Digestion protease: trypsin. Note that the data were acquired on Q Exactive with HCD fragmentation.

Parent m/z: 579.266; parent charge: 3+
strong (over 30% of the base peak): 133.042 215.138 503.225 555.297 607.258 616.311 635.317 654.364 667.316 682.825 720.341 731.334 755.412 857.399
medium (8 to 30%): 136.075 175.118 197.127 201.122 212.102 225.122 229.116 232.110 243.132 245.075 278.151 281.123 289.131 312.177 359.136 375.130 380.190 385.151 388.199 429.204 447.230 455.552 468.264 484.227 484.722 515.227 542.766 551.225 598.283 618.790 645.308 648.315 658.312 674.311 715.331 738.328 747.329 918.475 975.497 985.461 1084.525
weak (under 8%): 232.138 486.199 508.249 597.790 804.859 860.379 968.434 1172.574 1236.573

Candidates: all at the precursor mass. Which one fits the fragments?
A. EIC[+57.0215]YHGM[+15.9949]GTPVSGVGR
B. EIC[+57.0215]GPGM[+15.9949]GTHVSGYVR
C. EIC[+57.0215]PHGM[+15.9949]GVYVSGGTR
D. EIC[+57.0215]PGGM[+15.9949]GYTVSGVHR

D
Ion types: b and y; matched: 5 for A, 6 for B, 6 for C and 14 for D.

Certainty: high, 99%
Assigned peaks: {"y1": 175.12, "y2": 312.18, "y4": 468.26, "y5": 555.30, "y5^2+": 278.15, "y6": 654.36, "y7": 755.41, "y8": 918.48, "y9": 975.50, "y12": 1236.57, "y12^2+": 618.79, "y13^2+": 667.32, "y14^2+": 747.33, "b2": 243.13, "y12-CH4SO": 1172.57, "y13-CH4SO^2+": 635.32, "y13-H2O^2+": 658.31, "y14-CH4SO^2+": 715.33, "y14-H2O^2+": 738.33, "b2-H2O": 225.12, "b3-H2O": 385.15, "a2": 215.14, "internal PGG": 212.10, "internal PGGM[+15.9949]": 359.14, "Imm-C(cam)": 133.04, "Imm-Y": 136.08}